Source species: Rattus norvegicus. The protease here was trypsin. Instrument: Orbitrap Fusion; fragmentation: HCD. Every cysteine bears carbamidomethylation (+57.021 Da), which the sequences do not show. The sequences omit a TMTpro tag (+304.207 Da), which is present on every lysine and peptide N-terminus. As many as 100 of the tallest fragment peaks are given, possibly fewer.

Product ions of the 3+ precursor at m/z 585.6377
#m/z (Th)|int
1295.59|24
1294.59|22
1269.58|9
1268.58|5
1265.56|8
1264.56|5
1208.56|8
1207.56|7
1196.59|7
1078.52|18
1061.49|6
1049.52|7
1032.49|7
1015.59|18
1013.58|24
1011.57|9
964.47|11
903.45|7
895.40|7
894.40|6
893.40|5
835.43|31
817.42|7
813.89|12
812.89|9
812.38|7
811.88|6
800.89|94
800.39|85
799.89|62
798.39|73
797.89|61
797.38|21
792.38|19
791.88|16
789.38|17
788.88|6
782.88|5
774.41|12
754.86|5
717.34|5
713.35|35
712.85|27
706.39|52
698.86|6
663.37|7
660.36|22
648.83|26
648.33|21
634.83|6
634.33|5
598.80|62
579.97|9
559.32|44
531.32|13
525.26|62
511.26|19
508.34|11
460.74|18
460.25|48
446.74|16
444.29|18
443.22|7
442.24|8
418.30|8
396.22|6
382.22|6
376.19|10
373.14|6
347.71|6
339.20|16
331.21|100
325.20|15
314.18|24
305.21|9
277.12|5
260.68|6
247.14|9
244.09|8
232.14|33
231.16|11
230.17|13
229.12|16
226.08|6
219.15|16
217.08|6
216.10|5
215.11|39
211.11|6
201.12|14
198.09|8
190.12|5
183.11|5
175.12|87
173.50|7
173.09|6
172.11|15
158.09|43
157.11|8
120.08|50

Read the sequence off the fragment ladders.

The 3+ precursor at m/z 585.6377 corresponds to a neutral mass of 1753.891 Da.

y ions: C-terminus first, starting mass water plus a proton (19.018):
y1 175.12: +156.10 = R
y2 232.14: +57.02 = G
y3 331.21: +99.07 = V
y4 460.25: +129.04 = E
y5 559.32: +99.07 = V
y6 706.39: +147.07 = F
y7 835.43: +129.04 = E
y8 964.47: +129.04 = E
y9 1078.52: +114.05 = N
y10 1207.56: +129.04 = E
y11 1294.59: +87.03 = S
From the final y ion to the whole peptide (MH+): 460.31 = R with the terminal +304.21

b-ion series, N-terminus onward, starting at 1.007 (a proton):
b(n) 1049.52: +1048.51 = an open gap
b(n) 1196.59: +147.07 = F

The peptide assignment is RSENEEFVEVGR, for which the calculated mass is 1753.892 Da.

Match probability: 99%
Assignments:
120.08 Imm-F
157.11 y1-18
158.09 y1-17
175.12 y1
201.12 internal VE-28
211.11 internal VE-18
215.11 y2-17
216.10 internal EN-28
217.08 internal SE
219.15 internal FV-28
226.08 internal EN-18
229.12 internal VE
231.16 b1^2
232.14 y2
244.09 internal EN
247.14 internal FV
277.12 internal EF
305.21 whole tag
314.18 y3-17
331.21 y3
339.20 b3^2
373.14 internal ENE
376.19 internal EFV
396.22 b4^2
442.24 y4-18
443.22 y4-17
460.25 y4
460.74 b5^2
525.26 b6^2
531.32 b2-17
559.32 y5
579.97 precursor-17^3
598.80 b7^2
648.33 b8^2
648.83 b8^2+i
660.36 b3-17
706.39 y6
712.85 b9^2
713.35 b9^2+i
774.41 b4-17
817.42 y7-18
835.43 y7
903.45 b5-17
964.47 y8
1032.49 b6-17
1049.52 b6
1061.49 y9-17
1078.52 y9
1196.59 b7
1207.56 y10
1208.56 y10+i
1294.59 y11
1295.59 y11+i